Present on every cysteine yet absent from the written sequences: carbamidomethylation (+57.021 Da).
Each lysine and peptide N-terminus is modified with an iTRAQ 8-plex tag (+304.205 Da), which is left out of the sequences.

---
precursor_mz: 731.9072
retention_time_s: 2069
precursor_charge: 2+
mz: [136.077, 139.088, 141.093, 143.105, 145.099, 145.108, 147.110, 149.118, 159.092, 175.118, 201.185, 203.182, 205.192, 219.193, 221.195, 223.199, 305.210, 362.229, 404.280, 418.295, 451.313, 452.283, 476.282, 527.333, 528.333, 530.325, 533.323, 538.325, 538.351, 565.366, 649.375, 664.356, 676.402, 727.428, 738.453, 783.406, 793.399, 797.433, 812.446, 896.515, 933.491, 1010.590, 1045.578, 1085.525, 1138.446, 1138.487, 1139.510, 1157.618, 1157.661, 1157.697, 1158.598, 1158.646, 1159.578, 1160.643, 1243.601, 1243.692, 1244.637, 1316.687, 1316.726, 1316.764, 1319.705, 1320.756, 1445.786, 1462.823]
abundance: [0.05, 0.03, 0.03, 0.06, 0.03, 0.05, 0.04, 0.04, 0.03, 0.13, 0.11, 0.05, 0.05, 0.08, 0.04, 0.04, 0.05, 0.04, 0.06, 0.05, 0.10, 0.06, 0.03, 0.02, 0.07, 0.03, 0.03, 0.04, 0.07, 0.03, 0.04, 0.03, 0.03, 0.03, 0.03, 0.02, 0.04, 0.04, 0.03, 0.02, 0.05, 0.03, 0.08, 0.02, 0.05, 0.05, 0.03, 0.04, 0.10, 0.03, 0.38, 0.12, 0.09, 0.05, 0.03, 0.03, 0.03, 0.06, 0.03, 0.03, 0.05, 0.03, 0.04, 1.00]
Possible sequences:
  GNSLQEILER [very likely]
Theoretical neutral mass: 1461.8094 Da
Precursor error: -6.5 ppm
Intensity explained: 8%
Measured neutral mass: 1461.800 Da
Peak assignments: y1 175.118, whole tag 305.210, b1 362.229, b2 476.282, y4 530.325, b4 676.402, b6 933.491

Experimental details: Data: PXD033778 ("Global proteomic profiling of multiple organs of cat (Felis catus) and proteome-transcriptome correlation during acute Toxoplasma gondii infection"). The sample analysed here came from Felis catus. Experimental condition: time: 7 days post-infection. Enzyme: trypsin. Source instrument: TripleTOF 5600.